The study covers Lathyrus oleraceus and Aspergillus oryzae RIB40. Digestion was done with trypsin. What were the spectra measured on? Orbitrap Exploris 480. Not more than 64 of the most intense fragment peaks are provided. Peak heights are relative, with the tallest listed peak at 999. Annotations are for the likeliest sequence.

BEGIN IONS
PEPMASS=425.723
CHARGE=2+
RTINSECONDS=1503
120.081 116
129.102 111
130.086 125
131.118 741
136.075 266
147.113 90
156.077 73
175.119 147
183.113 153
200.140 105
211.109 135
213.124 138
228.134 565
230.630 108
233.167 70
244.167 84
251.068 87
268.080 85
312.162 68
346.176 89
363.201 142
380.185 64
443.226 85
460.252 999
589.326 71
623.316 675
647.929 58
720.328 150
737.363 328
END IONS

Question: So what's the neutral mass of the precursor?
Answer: 849.431 Da; that is (m/z − 1.00728) times 2.

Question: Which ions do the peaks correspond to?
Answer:
y1	175.12
y3	363.20
y4	460.25
y4++	230.63
y5	623.32
y5++	312.16
y6	737.36
b2	228.13
y3-NH3	346.18
y4-NH3	443.23
y6-NH3	720.33
b2-NH3	211.11
a2	200.14
Imm-Y	136.08

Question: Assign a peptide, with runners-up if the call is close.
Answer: LNYPTSR (99%)

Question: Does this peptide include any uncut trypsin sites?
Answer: None were missed.

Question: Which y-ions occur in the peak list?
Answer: y1, y3, y4, y5 and y6.